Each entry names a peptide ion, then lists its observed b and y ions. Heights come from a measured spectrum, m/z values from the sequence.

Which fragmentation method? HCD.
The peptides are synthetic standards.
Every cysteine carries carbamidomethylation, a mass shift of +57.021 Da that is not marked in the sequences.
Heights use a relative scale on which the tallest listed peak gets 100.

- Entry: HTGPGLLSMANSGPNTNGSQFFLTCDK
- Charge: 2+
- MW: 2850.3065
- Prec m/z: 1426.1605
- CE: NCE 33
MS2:
147.113; 16 = y1
239.114; 31 = b2
262.140; 29 = y2
422.170; 54 = y3
523.218; 100 = y4
636.302; 45 = y5
676.378; 21 = b7
783.371; 57 = y6
930.439; 46 = y7
1079.530; 28 = b11
1145.530; 18 = y9
1166.562; 18 = b12

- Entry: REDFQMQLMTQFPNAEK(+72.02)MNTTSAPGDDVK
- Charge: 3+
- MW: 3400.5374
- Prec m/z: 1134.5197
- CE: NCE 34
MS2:
147.113; 7 = y1
246.181; 10 = y2
286.151; 3 = b2
361.208; 9 = y3
401.178; 13 = b3
468.206; 6 = b7++
524.748; 7 = b8++
533.257; 4 = y5
548.246; 6 = b4
630.309; 100 = y6
640.792; 2 = b10++
676.305; 20 = b5
701.346; 15 = y7
778.355; 3 = b12++
788.378; 13 = y8
807.345; 14 = b6
889.426; 13 = y9
935.404; 30 = b7
990.474; 8 = y10
1048.488; 24 = b8
1104.517; 10 = y11
1179.529; 16 = b9
1235.557; 13 = y12
1280.576; 6 = b10
1408.635; 12 = b11
1435.673; 6 = y13
1555.703; 14 = b12
1558.704; 5 = y27++
1846.849; 3 = y17

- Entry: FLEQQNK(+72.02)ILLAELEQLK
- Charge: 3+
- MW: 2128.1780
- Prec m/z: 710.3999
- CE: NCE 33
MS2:
147.113; 23 = y1
260.197; 12 = y2
261.160; 32 = b2
388.255; 15 = y3
390.202; 7 = b3
480.743; 71 = b7++
517.298; 25 = y4
518.261; 12 = b4
537.285; 8 = b8++
630.382; 32 = y5
646.320; 15 = b5
685.419; 6 = y11++
759.425; 47 = y6
760.362; 18 = b6
830.462; 100 = y7
943.546; 60 = y8
960.479; 60 = b7
1056.630; 64 = y9
1073.563; 27 = b8
1169.714; 8 = y10
1186.647; 12 = b9

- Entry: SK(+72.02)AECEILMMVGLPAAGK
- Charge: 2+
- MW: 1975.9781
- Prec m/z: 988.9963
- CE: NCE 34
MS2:
147.113; 12 = y1
204.134; 8 = y2
275.171; 15 = y3
288.155; 34 = b2
346.208; 7 = y4
359.193; 24 = b3
443.261; 100 = y5
556.345; 6 = y6
567.762; 5 = b9++
613.367; 21 = y7
712.435; 11 = y8
843.476; 11 = y9
915.944; 9 = b17++
974.516; 12 = y10
1087.600; 17 = y11
1200.684; 4 = y12

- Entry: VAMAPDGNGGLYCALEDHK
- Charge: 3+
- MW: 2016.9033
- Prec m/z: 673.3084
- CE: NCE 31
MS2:
147.113; 64 = y1
171.113; 100 = b2
200.103; 10 = y3++
284.172; 42 = y2
302.153; 52 = b3
356.685; 4 = y6++
399.199; 22 = y3
436.700; 4 = y7++
518.232; 19 = y8++
528.241; 24 = y4
574.774; 4 = y9++
585.270; 20 = b6
603.285; 27 = y10++
631.795; 3 = y11++
641.325; 16 = y5
717.328; 37 = y13++
756.334; 1 = b8
774.841; 14 = y14++
813.356; 5 = b9
823.367; 58 = y15++
858.886; 20 = y16++
872.393; 31 = y7
983.461; 7 = b11
1035.456; 26 = y8
1148.541; 3 = y9
1262.583; 10 = y11
1376.626; 2 = y12
1433.648; 16 = y13
1548.675; 3 = y14

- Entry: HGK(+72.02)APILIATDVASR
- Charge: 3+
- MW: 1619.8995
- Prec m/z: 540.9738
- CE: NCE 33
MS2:
175.119; 31 = y1
195.088; 3 = b2
198.106; 2 = b3++
233.624; 8 = b4++
262.151; 6 = y2
282.150; 38 = b5++
324.669; 2 = y6++
333.188; 15 = y3
338.692; 22 = b6++
360.188; 1 = y7++
395.204; 16 = b3
395.235; 12 = b7++
432.257; 49 = y4
451.777; 3 = b8++
466.241; 74 = b4
537.819; 1 = b10++
547.283; 31 = y5
563.294; 8 = b5
648.331; 70 = y6
676.378; 63 = b6
719.368; 100 = y7
789.462; 98 = b7
832.452; 45 = y8
902.546; 10 = b8
945.536; 24 = y9
973.583; 2 = b9
1058.620; 1 = y10
1189.658; 1 = b11

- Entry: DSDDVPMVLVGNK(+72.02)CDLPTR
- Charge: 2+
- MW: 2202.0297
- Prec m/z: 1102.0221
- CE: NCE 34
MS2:
175.119; 29 = y1
203.066; 47 = b2
318.093; 45 = b3
373.219; 73 = y3
433.120; 100 = b4
486.303; 91 = y4
532.189; 25 = b5
601.330; 11 = y5
760.282; 17 = b7
972.434; 6 = b9
1132.542; 23 = y9